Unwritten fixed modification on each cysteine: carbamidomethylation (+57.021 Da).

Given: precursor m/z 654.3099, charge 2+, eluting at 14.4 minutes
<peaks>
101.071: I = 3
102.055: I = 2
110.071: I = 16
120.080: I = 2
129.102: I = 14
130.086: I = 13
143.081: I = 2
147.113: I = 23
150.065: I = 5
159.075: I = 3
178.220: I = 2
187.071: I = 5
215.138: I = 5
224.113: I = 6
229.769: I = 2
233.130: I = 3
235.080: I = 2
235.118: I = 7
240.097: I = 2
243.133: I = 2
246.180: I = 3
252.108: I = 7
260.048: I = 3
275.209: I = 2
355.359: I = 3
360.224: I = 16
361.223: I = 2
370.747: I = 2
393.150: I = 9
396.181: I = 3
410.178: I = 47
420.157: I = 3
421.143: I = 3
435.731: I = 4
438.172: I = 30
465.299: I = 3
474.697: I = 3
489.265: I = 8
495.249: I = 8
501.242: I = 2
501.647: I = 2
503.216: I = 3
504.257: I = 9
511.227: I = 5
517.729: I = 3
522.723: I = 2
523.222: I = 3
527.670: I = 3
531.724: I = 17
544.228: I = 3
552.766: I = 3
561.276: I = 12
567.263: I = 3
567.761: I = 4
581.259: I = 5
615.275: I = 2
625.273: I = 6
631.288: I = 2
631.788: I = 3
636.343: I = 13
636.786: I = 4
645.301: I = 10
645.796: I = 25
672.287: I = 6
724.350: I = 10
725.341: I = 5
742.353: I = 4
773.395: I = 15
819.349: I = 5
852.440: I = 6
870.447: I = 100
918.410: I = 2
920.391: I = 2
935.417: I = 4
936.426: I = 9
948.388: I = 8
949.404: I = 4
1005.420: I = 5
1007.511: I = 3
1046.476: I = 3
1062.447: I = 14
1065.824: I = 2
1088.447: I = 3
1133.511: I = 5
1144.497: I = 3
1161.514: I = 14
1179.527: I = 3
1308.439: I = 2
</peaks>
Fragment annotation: y1 (147.113), y2 (246.180), y4 (360.224), y5 (489.265), y6 (636.343), y7 (773.395), y8 (870.447), y8^2+ (435.731), y9 (1007.511), y9^2+ (504.257), y10^2+ (561.276), b2 (187.071), b4 (438.172), b6 (672.287), b7 (819.349), b7^2+ (410.178), b8 (948.388), b8^2+ (474.697), b9 (1005.420), b9^2+ (503.216), b10 (1062.447), b10^2+ (531.724), b11 (1161.514), b11^2+ (581.259), y1-H2O (129.102), y1-NH3 (130.086), y8-H2O (852.440), y9-H2O^2+ (495.249), y10-NH3^2+ (552.766), b4-H2O (420.157), b4-NH3 (421.143), b10-H2O^2+ (522.723), b11-NH3 (1144.497), a2 (159.075), a11 (1133.511), p-H2O^2+ (645.301), p-NH3^2+ (645.796), internal NH-CO (224.113), internal HP (235.118), internal NH (252.108), internal PHFE (511.227), internal PHFEGG (625.273), immonium E (102.055), immonium H (110.071), immonium F (120.080), b10-H2O^2+ isotope (523.222)
Proposed peptides:
- GENHPHFEGGVK (99%)
Calculated mass: 1306.6054 Da | Intensity explained: 79% | Backbone bonds with an ion: 10 of 11

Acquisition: Experimental condition: run type: standard. Peptide fragmentation: HCD. The peptides are synthetic standards.